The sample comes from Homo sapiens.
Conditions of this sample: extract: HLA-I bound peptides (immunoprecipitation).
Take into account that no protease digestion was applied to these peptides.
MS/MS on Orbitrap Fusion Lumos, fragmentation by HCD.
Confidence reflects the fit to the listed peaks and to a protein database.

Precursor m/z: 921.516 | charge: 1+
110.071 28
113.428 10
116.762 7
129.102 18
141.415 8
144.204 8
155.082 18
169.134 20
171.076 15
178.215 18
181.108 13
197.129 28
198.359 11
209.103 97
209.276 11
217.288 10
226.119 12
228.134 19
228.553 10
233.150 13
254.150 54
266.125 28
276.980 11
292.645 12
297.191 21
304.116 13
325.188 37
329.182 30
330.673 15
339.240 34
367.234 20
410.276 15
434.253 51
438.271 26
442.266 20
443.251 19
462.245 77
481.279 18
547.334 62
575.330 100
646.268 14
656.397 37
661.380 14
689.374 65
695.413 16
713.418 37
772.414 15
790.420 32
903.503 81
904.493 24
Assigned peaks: 233.150 is y_2 +TL; 656.397 is y_6; 713.418 is y_7 +G; 209.103 is b_2 +HA; 266.125 is b_3 +G; 462.245 is b_5 +PV; 575.330 is b_6 +I; 689.374 is b_7 +N; 790.420 is b_8 +T; 329.182 is y_3-H2O; 442.266 is y_4-H2O; 443.251 is y_4-NH3; 695.413 is y_7-H2O; 772.414 is b_8-H2O; 181.108 is a_2; 434.253 is a_5; 547.334 is a_6; 661.380 is a_7; 903.503 is prec-H2O; 904.493 is prec-NH3; 155.082 is int GP; 169.134 is int PV-CO; 197.129 is int PV; 226.119 is int AGP; 228.134 is int IN; 254.150 is int GPV; 325.188 is int AGPV; 367.234 is int GPVI; 110.071 is Imm-H
Potential peptides:
1) HAGPVINTL (prob. 95%)
Elemental formula: C41H68N12O12
Theoretical neutral mass: 920.5080 Da
Matched intensity: 78%
Precursor neutral mass: 920.509 Da
Order not shown by the fragments: H1-A2, P4-V5